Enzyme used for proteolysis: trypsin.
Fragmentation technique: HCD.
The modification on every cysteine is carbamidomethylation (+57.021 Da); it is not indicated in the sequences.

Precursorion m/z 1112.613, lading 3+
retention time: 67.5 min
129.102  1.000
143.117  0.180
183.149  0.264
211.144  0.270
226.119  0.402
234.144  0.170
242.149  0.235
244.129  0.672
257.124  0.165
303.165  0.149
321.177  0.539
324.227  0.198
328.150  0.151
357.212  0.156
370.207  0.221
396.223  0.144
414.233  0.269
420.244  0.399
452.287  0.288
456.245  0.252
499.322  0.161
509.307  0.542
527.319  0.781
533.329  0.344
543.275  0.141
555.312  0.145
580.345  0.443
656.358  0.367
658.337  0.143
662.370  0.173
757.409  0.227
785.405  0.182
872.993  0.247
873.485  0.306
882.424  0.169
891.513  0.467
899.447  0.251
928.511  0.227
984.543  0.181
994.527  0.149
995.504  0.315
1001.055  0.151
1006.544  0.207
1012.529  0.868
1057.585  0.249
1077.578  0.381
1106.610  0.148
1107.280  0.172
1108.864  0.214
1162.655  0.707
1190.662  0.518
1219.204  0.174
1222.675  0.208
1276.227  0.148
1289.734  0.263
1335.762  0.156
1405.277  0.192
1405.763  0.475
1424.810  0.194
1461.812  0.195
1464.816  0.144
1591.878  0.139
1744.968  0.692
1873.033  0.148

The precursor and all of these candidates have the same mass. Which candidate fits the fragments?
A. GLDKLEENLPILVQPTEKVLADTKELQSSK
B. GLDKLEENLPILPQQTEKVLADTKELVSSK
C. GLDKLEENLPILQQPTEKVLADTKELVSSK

C fits best. Matching b and y ions: 17 for A, 25 for B and 29 for C.

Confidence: 0.99
Labelled peaks: y1-H2O = 129.102 | a2 = 143.117 | internal LP-CO = 183.149 | internal LP = 211.144 | internal QP = 226.119 | y2 = 234.144 | internal LQ = 242.149 | internal DK = 244.129 | internal QQ = 257.124 | y3-H2O = 303.165 | y3 = 321.177 | internal LPI = 324.227 | internal PTE = 328.150 | internal LDK = 357.212 | internal LQQ = 370.207 | b4-H2O = 396.223 | b4 = 414.233 | y4 = 420.244 | internal PILQ = 452.287 | internal PTEK = 456.245 | a5 = 499.322 | b5-H2O = 509.307 | b5 = 527.319 | y5 = 533.329 | internal PTEKV = 555.312 | internal PILQQ = 580.345 | b6 = 656.358 | y6 = 662.370 | a7 = 757.409 | b7 = 785.405 | y16++ = 872.993 | b8-NH3 = 882.424 | y8 = 891.513 | b8 = 899.447 | y17-NH3++ = 928.511 | b9-H2O = 994.527 | b9-NH3 = 995.504 | y18++ = 1001.055 | y9 = 1006.544 | b9 = 1012.529 | y19++ = 1057.585 | y10 = 1077.578 | parent-H2O+++ = 1106.610 | y21++ = 1162.655 | y11 = 1190.662 | y22++ = 1219.204 | b11 = 1222.675 | y23++ = 1276.227 | y12 = 1289.734 | b12 = 1335.762 | y25++ = 1405.277 | y26++ = 1461.812 | b14 = 1591.878 | y16 = 1744.968 | y17 = 1873.033